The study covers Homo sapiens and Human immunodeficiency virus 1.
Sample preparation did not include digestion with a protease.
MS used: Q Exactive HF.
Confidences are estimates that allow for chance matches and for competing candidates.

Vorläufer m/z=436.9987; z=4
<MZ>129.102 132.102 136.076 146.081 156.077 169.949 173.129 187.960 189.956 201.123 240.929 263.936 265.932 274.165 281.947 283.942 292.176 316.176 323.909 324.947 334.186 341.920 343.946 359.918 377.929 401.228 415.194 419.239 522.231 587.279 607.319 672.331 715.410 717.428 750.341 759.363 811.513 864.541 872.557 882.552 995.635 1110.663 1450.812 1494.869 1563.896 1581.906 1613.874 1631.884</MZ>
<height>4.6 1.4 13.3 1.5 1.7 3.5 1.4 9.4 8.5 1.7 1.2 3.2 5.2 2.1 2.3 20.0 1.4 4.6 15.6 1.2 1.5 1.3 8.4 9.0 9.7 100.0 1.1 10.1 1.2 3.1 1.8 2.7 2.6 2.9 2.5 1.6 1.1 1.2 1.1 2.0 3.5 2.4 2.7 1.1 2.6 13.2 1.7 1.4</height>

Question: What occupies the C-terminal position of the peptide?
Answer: Leucine or isoleucine (L/I).

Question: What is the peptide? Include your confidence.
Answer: YSRDLDLAKKKHASL
How sure: 0.99
Other contenders: -

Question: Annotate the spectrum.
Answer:
imm(Y): 136.076
y14: 1581.906
y9: 995.635
y14-18: 1563.896
b6: 750.341
y10: 1110.663
y8: 882.552
y2-18: 201.123
b14: 1613.874
y1: 132.102
b4: 522.231
y8-18: 864.541
y13: 1494.869
y7: 811.513

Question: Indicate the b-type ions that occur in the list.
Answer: b4, b6 and b14.

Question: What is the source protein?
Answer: EH domain-binding protein 1 (EHBP1, Q8NDI1, Homo sapiens), residues 768 to 782.

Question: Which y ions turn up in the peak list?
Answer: y1, y7, y8, y9, y10, y13 and y14.